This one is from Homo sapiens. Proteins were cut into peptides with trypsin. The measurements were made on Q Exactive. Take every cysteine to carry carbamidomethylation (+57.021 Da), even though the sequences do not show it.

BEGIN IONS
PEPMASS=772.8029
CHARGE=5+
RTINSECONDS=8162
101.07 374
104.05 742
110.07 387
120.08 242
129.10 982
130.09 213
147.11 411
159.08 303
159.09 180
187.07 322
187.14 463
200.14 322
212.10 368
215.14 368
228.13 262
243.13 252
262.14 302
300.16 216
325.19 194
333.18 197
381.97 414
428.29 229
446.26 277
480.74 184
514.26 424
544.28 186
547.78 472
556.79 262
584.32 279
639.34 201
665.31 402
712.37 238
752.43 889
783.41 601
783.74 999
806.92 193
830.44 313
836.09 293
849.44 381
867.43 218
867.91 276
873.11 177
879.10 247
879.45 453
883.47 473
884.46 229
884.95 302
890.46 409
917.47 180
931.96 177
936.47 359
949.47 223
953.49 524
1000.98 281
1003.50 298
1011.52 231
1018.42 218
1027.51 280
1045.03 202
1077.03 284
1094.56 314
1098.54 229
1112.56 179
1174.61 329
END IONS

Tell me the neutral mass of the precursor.
Taking the proton mass 1.00728 off the m/z and then multiplying by 5 gives 3858.978 Da.

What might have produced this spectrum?
DAIKPNLMQTLEGTPVFVHAGPFANIAHGNSSVLADK
Estimated confidence: near certain

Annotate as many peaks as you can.
101.07 → imm Q
104.05 → imm M
110.07 → imm H
120.08 → imm F
129.10 → y1-H2O
130.09 → y1-NH3
147.11 → y1
159.08 → a2
187.07 → b2
187.14 → internal TL-CO
200.14 → internal NL-CO
212.10 → internal PN
215.14 → internal TL
228.13 → internal NL
243.13 → internal LE
262.14 → y2
300.16 → b3
325.19 → internal PNL
333.18 → y3
446.26 → y4
514.26 → y10++
547.78 → b10-H2O++
556.79 → b10++
639.34 → b6
752.43 → b7
783.41 → y23+++
783.74 → y23+++ M+1
836.09 → y25+++
849.44 → y17++
879.10 → y26+++
879.45 → y26+++ M+1
883.47 → b8
884.95 → y18++
890.46 → y9
953.49 → y19++
1011.52 → b9
1027.51 → y10
1094.56 → b10-H2O
1098.54 → y11
1112.56 → b10
1174.61 → y23++

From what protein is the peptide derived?
Monofunctional C1-tetrahydrofolate synthase, mitochondrial (MTHFD1L, Q6UB35), residues 660 to 696.

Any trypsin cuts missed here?
None were missed.

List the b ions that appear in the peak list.
b2, b3, b6, b7, b8, b9 and b10.